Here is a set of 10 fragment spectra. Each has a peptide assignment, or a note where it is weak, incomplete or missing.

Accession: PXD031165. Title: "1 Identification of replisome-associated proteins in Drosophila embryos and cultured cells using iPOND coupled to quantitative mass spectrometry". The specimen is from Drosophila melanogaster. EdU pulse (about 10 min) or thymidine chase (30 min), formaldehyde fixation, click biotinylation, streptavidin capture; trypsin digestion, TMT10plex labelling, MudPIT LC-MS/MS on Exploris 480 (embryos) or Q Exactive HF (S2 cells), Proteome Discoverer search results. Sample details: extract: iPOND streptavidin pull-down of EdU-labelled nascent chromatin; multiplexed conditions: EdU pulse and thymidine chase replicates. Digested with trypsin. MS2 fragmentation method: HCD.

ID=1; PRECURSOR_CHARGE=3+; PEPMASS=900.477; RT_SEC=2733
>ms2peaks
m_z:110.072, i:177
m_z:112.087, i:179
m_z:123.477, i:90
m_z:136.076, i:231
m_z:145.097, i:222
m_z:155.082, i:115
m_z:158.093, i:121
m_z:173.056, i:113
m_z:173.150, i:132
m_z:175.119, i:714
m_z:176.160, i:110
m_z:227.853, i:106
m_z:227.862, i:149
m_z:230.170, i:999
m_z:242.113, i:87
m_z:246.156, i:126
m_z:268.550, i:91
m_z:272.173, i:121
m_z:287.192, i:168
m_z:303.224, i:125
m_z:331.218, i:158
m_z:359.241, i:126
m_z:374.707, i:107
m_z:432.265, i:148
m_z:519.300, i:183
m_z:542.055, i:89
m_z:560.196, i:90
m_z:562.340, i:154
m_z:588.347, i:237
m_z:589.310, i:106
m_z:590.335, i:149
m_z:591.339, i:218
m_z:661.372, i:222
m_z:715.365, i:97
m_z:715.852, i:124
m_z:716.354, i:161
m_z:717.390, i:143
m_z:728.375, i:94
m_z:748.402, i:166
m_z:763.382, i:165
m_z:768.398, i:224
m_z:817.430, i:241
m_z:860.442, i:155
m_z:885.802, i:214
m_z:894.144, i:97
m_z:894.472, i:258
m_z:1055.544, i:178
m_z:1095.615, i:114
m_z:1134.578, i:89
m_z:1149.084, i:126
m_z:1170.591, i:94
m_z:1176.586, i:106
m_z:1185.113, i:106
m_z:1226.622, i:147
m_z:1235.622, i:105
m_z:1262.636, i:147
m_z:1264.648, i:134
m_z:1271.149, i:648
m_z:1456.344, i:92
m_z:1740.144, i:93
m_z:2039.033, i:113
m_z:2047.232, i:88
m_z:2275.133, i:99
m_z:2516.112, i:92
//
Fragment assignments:
| m/z | ion |
|---|---|
| 175.12 | y1 |
| 246.16 | y2 |
| 359.24 | y3 |
| 588.35 | y5 |
| 717.39 | y6 |
| 331.22 | b1 |
| 432.27 | b2 |
| 519.30 | b3 |
| 590.34 | b4 |
| 661.37 | b5 |
| 748.40 | b6 |
| 1055.54 | b16++ |
| 1226.62 | b19++ |
| 158.09 | y1-NH3 |
| 303.22 | a1 |
| 562.34 | a4 |
| 112.09 | imm. R-NH3 |
| 230.17 | tag ion |
| 591.34 | b4 isotope |
Plausible peptides: {"(tmt)-TTSAASTTTNSQNK(tmt)EEQTIAR selected as M+2": 0.98}
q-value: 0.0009

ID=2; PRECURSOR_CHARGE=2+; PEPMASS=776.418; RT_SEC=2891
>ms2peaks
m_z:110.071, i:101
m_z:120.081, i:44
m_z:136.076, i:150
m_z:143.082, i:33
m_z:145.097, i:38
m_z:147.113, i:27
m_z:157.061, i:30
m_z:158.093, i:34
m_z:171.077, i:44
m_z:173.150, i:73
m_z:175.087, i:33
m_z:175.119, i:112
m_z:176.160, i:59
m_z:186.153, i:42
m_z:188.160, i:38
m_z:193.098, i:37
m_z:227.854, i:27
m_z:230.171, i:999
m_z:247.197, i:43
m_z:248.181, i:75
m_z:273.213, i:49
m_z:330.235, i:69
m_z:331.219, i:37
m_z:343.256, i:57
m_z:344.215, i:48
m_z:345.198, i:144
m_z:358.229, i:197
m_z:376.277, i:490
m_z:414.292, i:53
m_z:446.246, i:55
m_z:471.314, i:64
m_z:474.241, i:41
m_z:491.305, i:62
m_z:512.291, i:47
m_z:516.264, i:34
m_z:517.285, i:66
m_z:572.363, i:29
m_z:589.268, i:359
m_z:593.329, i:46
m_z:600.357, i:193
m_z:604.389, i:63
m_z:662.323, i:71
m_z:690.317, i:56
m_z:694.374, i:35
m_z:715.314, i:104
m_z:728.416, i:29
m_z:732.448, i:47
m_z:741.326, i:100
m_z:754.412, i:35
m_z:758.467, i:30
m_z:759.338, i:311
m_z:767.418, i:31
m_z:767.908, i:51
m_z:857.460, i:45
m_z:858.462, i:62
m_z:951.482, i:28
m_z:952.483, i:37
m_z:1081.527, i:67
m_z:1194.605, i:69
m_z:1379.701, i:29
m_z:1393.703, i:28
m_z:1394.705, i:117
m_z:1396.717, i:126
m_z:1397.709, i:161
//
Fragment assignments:
| m/z | ion |
|---|---|
| 376.28 | y1 |
| 593.33 | y3 |
| 694.37 | y4 |
| 951.48 | y6 |
| 358.23 | b1 |
| 471.31 | b2 |
| 600.36 | b3 |
| 728.42 | b4 |
| 857.46 | b5 |
| 330.24 | a1 |
| 572.36 | a3 |
| 230.17 | tag ion |
| 858.46 | b5 isotope |
| 952.48 | y6 isotope |
Plausible peptides: {"(tmt)-QLEQETGC(cam)K(tmt) selected as M+1": 0.99}
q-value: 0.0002

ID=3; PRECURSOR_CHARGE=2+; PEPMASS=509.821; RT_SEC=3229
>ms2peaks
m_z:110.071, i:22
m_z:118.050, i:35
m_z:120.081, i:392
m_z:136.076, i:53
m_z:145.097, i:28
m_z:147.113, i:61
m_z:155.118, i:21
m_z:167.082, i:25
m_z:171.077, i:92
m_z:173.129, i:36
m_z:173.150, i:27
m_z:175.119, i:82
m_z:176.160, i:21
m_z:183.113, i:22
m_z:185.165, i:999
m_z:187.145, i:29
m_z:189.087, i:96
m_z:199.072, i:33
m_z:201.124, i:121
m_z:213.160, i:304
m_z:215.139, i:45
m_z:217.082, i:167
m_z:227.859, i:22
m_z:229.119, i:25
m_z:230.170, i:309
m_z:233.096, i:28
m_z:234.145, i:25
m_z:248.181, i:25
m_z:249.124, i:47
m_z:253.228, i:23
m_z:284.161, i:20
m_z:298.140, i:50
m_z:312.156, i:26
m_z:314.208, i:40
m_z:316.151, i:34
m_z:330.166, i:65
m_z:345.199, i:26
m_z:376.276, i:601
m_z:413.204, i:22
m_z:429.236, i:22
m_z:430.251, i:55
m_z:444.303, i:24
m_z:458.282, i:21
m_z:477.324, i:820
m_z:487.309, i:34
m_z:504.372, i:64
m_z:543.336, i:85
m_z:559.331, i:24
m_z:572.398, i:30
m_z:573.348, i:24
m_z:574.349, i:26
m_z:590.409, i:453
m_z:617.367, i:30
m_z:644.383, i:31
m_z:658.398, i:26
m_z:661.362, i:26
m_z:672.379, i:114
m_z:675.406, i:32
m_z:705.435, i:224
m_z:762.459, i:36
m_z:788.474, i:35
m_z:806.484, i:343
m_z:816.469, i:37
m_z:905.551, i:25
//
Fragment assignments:
| m/z | ion |
|---|---|
| 376.28 | y1 |
| 477.32 | y2 |
| 590.41 | y3 |
| 705.44 | y4 |
| 806.48 | y5 |
| 905.55 | y6 |
| 213.16 | b2 |
| 314.21 | b3 |
| 429.24 | b4 |
| 572.40 | y3-H2O |
| 788.47 | y5-H2O |
| 185.17 | a2 |
| 173.13 | VT-CO internal |
| 183.11 | VT-H2O internal |
| 187.15 | LT-CO internal |
| 189.09 | TD-CO internal |
| 199.07 | TD-H2O internal |
| 201.12 | VT internal |
| 215.14 | LT internal |
| 217.08 | TD internal |
| 229.12 | DL internal |
| 298.14 | VTD-H2O internal |
| 312.16 | TDL-H2O internal |
| 316.15 | VTD internal |
| 330.17 | TDL internal |
| 230.17 | tag ion |
Plausible peptides: {"LVTDLTK(tmt)": 0.99}
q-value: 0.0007

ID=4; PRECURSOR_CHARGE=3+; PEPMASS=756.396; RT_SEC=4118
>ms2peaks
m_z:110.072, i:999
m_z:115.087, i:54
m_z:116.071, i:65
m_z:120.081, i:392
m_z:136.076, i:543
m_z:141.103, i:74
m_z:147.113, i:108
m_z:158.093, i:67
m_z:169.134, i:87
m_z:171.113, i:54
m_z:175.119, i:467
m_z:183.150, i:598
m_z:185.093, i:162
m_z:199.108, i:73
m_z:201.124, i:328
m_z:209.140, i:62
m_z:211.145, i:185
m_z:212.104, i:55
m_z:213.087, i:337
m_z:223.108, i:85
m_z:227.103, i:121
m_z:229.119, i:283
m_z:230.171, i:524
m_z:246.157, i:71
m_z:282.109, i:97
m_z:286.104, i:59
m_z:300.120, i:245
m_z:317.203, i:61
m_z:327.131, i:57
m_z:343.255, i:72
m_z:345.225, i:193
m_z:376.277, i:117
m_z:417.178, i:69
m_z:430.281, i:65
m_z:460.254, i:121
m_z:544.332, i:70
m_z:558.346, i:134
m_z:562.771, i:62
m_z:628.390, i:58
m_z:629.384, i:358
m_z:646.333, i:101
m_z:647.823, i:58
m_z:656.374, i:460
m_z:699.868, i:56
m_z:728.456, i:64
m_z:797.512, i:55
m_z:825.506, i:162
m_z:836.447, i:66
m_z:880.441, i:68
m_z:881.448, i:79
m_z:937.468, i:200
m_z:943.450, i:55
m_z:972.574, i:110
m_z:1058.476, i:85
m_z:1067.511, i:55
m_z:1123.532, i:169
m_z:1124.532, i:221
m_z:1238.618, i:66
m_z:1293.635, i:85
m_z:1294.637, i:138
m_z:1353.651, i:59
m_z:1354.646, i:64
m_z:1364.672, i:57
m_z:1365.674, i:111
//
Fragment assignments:
| m/z | ion |
|---|---|
| 175.12 | y1 |
| 246.16 | y2 |
| 656.37 | y6 |
| 943.45 | y9 |
| 1058.48 | y10 |
| 317.20 | b1 |
| 558.35 | b3 |
| 629.38 | b4 |
| 825.51 | b6 |
| 972.57 | b7 |
| 158.09 | y1-NH3 |
| 797.51 | a6 |
| 110.07 | imm. H |
| 120.08 | imm. F |
| 230.17 | tag ion |
Plausible peptides: {"(tmt)-SIQAPVFHVN(deam)GDDPEALAR selected as M+1": 0.90}

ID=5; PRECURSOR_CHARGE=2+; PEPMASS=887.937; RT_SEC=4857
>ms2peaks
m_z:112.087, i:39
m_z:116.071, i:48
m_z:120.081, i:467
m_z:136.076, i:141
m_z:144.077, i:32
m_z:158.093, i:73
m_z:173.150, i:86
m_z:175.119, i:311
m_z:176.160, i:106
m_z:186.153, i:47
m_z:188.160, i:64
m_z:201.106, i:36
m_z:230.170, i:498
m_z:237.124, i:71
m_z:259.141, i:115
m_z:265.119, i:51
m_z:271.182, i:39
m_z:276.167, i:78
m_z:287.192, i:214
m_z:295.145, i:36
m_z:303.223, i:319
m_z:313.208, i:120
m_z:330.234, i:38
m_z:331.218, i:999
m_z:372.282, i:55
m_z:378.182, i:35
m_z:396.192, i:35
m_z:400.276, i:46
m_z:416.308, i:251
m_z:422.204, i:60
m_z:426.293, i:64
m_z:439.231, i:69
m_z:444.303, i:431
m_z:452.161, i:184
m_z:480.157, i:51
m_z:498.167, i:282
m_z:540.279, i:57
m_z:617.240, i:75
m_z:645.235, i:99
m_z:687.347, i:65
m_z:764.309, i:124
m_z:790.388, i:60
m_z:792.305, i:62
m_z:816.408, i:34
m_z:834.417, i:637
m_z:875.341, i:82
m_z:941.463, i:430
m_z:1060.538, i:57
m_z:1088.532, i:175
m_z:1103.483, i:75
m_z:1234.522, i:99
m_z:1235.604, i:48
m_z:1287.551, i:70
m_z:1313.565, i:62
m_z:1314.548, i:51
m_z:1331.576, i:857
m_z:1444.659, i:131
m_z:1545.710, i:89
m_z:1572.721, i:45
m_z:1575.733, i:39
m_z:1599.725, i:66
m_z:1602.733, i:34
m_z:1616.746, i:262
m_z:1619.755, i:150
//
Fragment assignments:
| m/z | ion |
|---|---|
| 175.12 | y1 |
| 276.17 | y2 |
| 439.23 | y3 |
| 540.28 | y4 |
| 687.35 | y5 |
| 834.42 | y6 |
| 1103.48 | y9 |
| 1234.52 | y10 |
| 1331.58 | y11 |
| 1444.66 | y12 |
| 331.22 | b1 |
| 444.30 | b2 |
| 941.46 | b7 |
| 1088.53 | b8 |
| 1235.60 | b9 |
| 158.09 | y1-NH3 |
| 259.14 | y2-NH3 |
| 422.20 | y3-NH3 |
| 816.41 | y6-H2O |
| 1313.57 | y11-H2O |
| 1314.55 | y11-NH3 |
| 426.29 | b2-H2O |
| 303.22 | a1 |
| 416.31 | a2 |
| 1060.54 | a8 |
| 237.12 | TY-CO internal |
| 265.12 | TY internal |
| 295.15 | FF internal |
| 378.18 | FFT-H2O internal |
| 396.19 | FFT internal |
| 498.17 | PMDGD(-h2o) internal |
| 645.24 | PMDGD(-h2o)F internal |
| 112.09 | imm. R-NH3 |
| 120.08 | imm. F |
| 136.08 | imm. Y |
| 230.17 | tag ion |
Plausible peptides: {"(tmt)-TIPMDGD(-h2o)FFTYTR": 0.45, "(tmt)-TIPMD(-h2o)GDFFTYTR": 0.45}
The peaks do not settle the modification site.

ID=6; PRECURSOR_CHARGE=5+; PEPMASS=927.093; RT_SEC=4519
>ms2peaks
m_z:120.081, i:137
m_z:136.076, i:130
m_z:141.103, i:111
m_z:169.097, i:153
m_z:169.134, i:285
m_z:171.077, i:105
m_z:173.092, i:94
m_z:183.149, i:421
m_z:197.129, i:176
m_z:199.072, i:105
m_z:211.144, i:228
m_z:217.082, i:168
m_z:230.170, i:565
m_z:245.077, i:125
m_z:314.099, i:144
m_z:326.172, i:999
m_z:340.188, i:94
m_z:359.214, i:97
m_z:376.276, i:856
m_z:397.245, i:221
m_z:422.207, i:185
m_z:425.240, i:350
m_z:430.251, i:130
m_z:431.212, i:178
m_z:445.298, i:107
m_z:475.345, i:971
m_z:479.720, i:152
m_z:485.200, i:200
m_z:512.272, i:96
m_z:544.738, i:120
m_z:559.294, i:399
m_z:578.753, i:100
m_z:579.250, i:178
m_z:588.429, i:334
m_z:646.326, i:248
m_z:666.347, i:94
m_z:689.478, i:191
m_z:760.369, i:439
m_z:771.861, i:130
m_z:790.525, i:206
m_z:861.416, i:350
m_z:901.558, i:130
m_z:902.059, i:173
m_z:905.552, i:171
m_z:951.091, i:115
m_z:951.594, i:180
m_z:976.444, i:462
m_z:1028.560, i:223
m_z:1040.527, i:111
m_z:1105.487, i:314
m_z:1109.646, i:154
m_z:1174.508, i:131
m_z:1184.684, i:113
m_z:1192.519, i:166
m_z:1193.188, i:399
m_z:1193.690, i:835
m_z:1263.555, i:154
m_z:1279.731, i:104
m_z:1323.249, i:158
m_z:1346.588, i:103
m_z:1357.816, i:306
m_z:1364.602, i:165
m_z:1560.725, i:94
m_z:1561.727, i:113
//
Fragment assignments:
| m/z | ion |
|---|---|
| 376.28 | y1 |
| 475.35 | y2 |
| 588.43 | y3 |
| 689.48 | y4 |
| 790.53 | y5 |
| 905.55 | y6 |
| 1357.82 | y10 |
| 901.56 | y12++ |
| 951.09 | y13++ |
| 1193.19 | y18++ |
| 359.21 | b1 |
| 430.25 | b2 |
| 559.29 | b3 |
| 646.33 | b4 |
| 760.37 | b5 |
| 861.42 | b6 |
| 976.44 | b7 |
| 1105.49 | b8 |
| 1192.52 | b9 |
| 1263.56 | b10 |
| 1364.60 | b11 |
| 1560.73 | b13 |
| 1184.68 | y18-NH3++ |
| 1174.51 | b9-H2O |
| 1346.59 | b11-H2O |
| 141.10 | AP-CO internal |
| 169.10 | AP internal |
| 169.13 | PV-CO internal |
| 173.09 | AT internal |
| 183.15 | PI-CO internal |
| 197.13 | PV internal |
| 199.07 | ES-H2O internal |
| 211.14 | PI internal |
| 217.08 | ES internal |
| 245.08 | DE internal |
| 326.17 | PID internal |
| 340.19 | PLE internal |
| 425.24 | VPID internal |
| 431.21 | IDTT internal |
| 445.30 | SK(tmt) internal |
| 485.20 | PASND internal |
| 512.27 | PIDVS internal |
| 230.17 | tag ion |
| 902.06 | y12++ isotope |
| 951.59 | y13++ isotope |
| 1193.69 | y18++ isotope |
| 1561.73 | b13 isotope |
Plausible peptides: {"(tmt)-EAESNTDESATPVPIDVSTAPASNDVSK(tmt)PLEIDTTLVK(tmt) selected as M+3": 0.90, "(tmt)-EAESNTDESATPVPIDVSTAPASN(deam)DVSK(tmt)PLEIDTTLVK(tmt) selected as M+2": 0.10}
Either deamidation, or the instrument picked a heavier isotope.
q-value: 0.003

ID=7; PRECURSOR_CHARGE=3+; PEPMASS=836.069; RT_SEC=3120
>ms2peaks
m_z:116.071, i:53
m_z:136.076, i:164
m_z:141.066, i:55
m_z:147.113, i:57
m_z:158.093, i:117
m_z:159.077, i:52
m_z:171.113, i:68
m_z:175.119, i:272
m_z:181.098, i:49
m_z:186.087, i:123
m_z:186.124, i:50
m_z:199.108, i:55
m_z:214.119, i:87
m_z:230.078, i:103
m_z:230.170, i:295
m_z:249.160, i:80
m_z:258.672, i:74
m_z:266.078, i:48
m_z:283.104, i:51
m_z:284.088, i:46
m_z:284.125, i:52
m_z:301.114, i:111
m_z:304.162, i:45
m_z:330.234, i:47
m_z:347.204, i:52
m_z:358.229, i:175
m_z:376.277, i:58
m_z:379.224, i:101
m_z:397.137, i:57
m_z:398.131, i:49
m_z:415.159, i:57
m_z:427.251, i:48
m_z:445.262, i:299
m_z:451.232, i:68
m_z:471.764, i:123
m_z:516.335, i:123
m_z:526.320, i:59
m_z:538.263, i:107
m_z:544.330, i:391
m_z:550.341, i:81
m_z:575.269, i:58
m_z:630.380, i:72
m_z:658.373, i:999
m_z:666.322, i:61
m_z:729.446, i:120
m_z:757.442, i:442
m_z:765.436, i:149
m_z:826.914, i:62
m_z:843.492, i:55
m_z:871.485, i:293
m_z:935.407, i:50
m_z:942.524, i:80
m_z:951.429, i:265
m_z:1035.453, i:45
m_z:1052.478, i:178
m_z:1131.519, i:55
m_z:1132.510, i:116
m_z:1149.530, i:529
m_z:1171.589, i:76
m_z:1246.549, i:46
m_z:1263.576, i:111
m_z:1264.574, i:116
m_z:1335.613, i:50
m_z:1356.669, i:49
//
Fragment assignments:
| m/z | ion |
|---|---|
| 175.12 | y1 |
| 304.16 | y2 |
| 451.23 | y3 |
| 538.26 | y4 |
| 666.32 | y5 |
| 951.43 | y8 |
| 1052.48 | y9 |
| 1149.53 | y10 |
| 575.27 | y10++ |
| 1263.58 | y11 |
| 358.23 | b1 |
| 445.26 | b2 |
| 544.33 | b3 |
| 658.37 | b4 |
| 757.44 | b5 |
| 871.49 | b6 |
| 942.52 | b7 |
| 1171.59 | b9 |
| 1356.67 | b11 |
| 158.09 | y1-NH3 |
| 1035.45 | y9-NH3 |
| 1131.52 | y10-H2O |
| 1132.51 | y10-NH3 |
| 1246.55 | y11-NH3 |
| 427.25 | b2-H2O |
| 526.32 | b3-H2O |
| 330.23 | a1 |
| 516.34 | a3 |
| 630.38 | a4 |
| 729.45 | a5 |
| 843.49 | a6 |
| 171.11 | PT-CO internal |
| 181.10 | PT-H2O internal |
| 186.09 | NA internal |
| 186.12 | VN-CO internal |
| 199.11 | PT internal |
| 214.12 | VN internal |
| 230.08 | ND internal |
| 301.11 | AND internal |
| 415.16 | NAND internal |
| 230.17 | tag ion |
| 1264.57 | y11 isotope |
Plausible peptides: {"(tmt)-QSVNVNANDANPTNGNQSFER selected as M+1": 0.99}
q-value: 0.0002

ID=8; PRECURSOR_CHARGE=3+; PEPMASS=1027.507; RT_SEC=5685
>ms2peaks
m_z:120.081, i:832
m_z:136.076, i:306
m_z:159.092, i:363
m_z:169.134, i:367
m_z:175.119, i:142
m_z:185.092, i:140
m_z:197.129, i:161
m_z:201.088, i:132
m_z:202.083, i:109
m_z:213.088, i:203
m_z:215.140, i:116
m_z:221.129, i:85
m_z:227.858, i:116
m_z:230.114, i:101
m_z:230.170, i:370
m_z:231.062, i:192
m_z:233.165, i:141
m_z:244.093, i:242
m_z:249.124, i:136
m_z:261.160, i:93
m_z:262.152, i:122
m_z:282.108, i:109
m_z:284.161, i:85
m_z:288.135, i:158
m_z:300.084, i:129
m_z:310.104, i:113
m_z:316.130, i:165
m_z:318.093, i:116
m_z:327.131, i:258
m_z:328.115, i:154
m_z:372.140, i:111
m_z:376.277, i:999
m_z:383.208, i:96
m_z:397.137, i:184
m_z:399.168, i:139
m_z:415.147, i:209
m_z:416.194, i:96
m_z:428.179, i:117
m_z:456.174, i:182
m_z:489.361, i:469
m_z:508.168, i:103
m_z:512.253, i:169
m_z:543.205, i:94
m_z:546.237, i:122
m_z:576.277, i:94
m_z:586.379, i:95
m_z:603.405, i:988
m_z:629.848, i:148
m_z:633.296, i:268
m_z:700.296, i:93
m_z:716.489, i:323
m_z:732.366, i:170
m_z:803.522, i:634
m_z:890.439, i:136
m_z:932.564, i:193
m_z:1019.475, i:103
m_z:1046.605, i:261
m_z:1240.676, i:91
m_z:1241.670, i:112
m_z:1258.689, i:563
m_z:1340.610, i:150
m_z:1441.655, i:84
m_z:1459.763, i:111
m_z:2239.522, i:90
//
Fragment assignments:
| m/z | ion |
|---|---|
| 376.28 | y1 |
| 489.36 | y2 |
| 603.41 | y3 |
| 716.49 | y4 |
| 803.52 | y5 |
| 932.56 | y6 |
| 1046.61 | y7 |
| 1258.69 | y9 |
| 629.85 | y9++ |
| 1459.76 | y11 |
| 231.06 | b2 |
| 318.09 | b3 |
| 415.15 | b4 |
| 700.30 | b6 |
| 586.38 | y3-NH3 |
| 1240.68 | y9-H2O |
| 1241.67 | y9-NH3 |
| 300.08 | b3-H2O |
| 397.14 | b4-H2O |
| 169.13 | PV-CO internal |
| 185.09 | SP internal |
| 197.13 | PV internal |
| 202.08 | SN internal |
| 213.09 | PD internal |
| 221.13 | FT-CO internal |
| 233.17 | FL-CO internal |
| 244.09 | NE internal |
| 249.12 | FT internal |
| 261.16 | FL internal |
| 284.16 | SPV internal |
| 288.14 | WE-CO internal |
| 316.13 | WE internal |
| 327.13 | NPD internal |
| 383.21 | PVW internal |
| 456.17 | PDNE internal |
| 512.25 | PVWE internal |
| 543.21 | PDNES internal |
| 120.08 | imm. F |
| 159.09 | imm. W |
| 230.17 | tag ion |
Plausible peptides: {"DDSPVWEQGFTFLVSNPDNESLNIK(tmt)": 0.99}
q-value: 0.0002

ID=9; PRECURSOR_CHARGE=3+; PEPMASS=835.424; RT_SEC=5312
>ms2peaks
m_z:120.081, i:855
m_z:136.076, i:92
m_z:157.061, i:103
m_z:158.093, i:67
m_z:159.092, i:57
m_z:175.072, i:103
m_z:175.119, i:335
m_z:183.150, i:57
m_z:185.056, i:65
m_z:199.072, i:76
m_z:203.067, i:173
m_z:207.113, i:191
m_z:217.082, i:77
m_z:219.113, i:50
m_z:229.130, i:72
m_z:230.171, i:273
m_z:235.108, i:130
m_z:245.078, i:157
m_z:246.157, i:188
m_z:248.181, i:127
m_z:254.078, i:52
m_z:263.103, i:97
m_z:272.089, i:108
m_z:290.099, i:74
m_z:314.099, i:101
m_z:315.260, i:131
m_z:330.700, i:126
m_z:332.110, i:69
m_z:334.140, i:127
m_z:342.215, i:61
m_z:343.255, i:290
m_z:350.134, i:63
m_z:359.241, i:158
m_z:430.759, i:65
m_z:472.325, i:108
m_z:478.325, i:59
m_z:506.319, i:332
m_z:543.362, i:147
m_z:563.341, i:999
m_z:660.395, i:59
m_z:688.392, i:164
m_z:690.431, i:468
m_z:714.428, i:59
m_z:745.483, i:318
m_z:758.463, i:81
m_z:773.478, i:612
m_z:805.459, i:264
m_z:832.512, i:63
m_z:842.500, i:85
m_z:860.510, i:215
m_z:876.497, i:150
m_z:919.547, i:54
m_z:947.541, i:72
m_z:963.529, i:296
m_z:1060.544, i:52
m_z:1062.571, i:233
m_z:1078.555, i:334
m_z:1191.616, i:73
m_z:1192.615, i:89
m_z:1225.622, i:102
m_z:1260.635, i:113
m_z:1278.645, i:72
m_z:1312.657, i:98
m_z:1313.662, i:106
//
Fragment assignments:
| m/z | ion |
|---|---|
| 175.12 | y1 |
| 246.16 | y2 |
| 359.24 | y3 |
| 472.33 | y4 |
| 543.36 | y5 |
| 690.43 | y6 |
| 805.46 | y7 |
| 876.50 | y8 |
| 963.53 | y9 |
| 1078.56 | y10 |
| 1225.62 | y11 |
| 1312.66 | y12 |
| 343.26 | b1 |
| 506.32 | b2 |
| 563.34 | b3 |
| 660.40 | b4 |
| 773.48 | b5 |
| 860.51 | b6 |
| 947.54 | b7 |
| 1062.57 | b8 |
| 1191.62 | b9 |
| 1278.65 | b10 |
| 158.09 | y1-NH3 |
| 229.13 | y2-NH3 |
| 342.22 | y3-NH3 |
| 1060.54 | y10-H2O |
| 842.50 | b6-H2O |
| 1260.64 | b10-H2O |
| 315.26 | a1 |
| 478.33 | a2 |
| 745.48 | a5 |
| 832.51 | a6 |
| 919.55 | a7 |
| 157.06 | SS-H2O internal |
| 175.07 | SS internal |
| 185.06 | SD-H2O internal |
| 199.07 | ES-H2O internal |
| 203.07 | SD internal |
| 207.11 | SF-CO internal |
| 217.08 | ES internal |
| 219.11 | FA internal |
| 235.11 | SF internal |
| 245.08 | DE internal |
| 263.10 | FD internal |
| 272.09 | SSD-H2O internal |
| 290.10 | SSD internal |
| 314.10 | SDE-H2O internal |
| 332.11 | SDE internal |
| 334.14 | ADF internal |
| 350.13 | SFD internal |
| 120.08 | imm. F |
| 136.08 | imm. Y |
| 230.17 | tag ion |
| 1192.62 | b9 isotope |
| 1313.66 | y12 isotope |
Plausible peptides: {"(tmt)-LYGPLSSDESFDSADFALLAR selected as M+1": 0.99}
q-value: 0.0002

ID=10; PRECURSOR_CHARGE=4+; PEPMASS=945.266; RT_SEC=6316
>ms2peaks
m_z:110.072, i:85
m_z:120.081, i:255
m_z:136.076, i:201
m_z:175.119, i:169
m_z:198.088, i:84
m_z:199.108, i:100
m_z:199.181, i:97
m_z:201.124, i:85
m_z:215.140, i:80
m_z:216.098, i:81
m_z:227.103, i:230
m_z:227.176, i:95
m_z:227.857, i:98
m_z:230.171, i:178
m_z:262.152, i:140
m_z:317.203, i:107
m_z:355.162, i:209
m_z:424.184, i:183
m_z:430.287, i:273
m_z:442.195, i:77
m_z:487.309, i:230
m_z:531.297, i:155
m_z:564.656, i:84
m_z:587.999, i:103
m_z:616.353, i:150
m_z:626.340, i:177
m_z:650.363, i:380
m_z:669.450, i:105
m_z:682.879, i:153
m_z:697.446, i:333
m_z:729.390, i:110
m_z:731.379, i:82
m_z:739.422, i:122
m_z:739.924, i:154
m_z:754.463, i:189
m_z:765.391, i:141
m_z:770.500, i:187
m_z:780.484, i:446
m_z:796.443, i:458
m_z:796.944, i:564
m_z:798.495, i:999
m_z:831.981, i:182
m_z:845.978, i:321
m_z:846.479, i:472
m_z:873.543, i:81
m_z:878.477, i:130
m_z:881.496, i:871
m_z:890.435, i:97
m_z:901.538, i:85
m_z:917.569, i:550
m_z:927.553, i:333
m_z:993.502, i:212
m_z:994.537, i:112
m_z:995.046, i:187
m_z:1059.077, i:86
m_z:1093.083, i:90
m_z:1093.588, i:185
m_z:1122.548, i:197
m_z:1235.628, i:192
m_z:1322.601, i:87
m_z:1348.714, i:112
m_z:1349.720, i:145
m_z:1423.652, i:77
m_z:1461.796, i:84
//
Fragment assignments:
| m/z | ion |
|---|---|
| 175.12 | y1 |
| 262.15 | y2 |
| 650.36 | y6 |
| 765.39 | y7 |
| 878.48 | y8 |
| 993.50 | y9 |
| 1122.55 | y10 |
| 1235.63 | y11 |
| 1348.71 | y12 |
| 1461.80 | y13 |
| 1093.59 | y20++ |
| 616.35 | b4 |
| 731.38 | b5 |
| 626.34 | b9++ |
| 682.88 | b10++ |
| 739.42 | b11++ |
| 796.44 | b12++ |
| 531.30 | b12+++ |
| 845.98 | b13++ |
| 881.50 | b14++ |
| 588.00 | b14+++ |
| 994.54 | b16++ |
| 1093.08 | b18-H2O++ |
| 355.16 | PEQ internal |
| 442.20 | PEQS internal |
| 110.07 | imm. H |
| 120.08 | imm. F |
| 230.17 | tag ion |
| 739.92 | b11++ isotope |
| 796.94 | b12++ isotope |
| 846.48 | b13++ isotope |
| 995.05 | b16++ isotope |
| 1349.72 | y12 isotope |
Plausible peptides: {"(tmt)-GLTDDRLNHLLNVAPEQSIILLEDIDAAFVSR selected as M+1": 0.98}
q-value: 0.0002